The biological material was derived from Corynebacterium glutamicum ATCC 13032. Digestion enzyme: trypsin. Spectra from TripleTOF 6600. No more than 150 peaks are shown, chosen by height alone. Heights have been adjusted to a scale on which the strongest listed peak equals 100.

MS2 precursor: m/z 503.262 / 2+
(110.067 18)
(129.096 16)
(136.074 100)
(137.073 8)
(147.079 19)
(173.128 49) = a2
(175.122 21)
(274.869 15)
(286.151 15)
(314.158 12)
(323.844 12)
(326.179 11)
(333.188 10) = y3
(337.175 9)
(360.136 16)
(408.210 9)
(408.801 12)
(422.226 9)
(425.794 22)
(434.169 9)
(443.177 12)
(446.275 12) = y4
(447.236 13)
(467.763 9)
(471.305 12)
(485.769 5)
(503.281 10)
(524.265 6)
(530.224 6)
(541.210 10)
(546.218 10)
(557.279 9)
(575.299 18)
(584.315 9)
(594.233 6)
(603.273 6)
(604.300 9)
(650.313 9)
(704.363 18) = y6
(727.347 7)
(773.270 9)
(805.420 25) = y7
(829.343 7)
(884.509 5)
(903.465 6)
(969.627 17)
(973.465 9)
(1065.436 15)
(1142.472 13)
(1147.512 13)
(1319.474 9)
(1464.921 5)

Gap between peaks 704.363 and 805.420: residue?
The two peaks differ by 101.057; this matches threonine (T), residue mass 101.048.

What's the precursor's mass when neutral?
Neutral mass: 1004.509 Da; formula: (m/z − 1.00728) × 2.

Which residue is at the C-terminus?
Arginine, R.

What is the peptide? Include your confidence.
SLTEELGTR
Assignment confidence: 0.99

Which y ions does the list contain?
y3, y4, y6 and y7.

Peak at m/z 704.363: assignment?
The peak at m/z 704.363 is the ion y6, which here means the last 6 residues (EELGTR), charge 1+.

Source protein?
Peptidyl-tRNA hydrolase 2 (pth1, Q8NRV6), residues 138 to 146.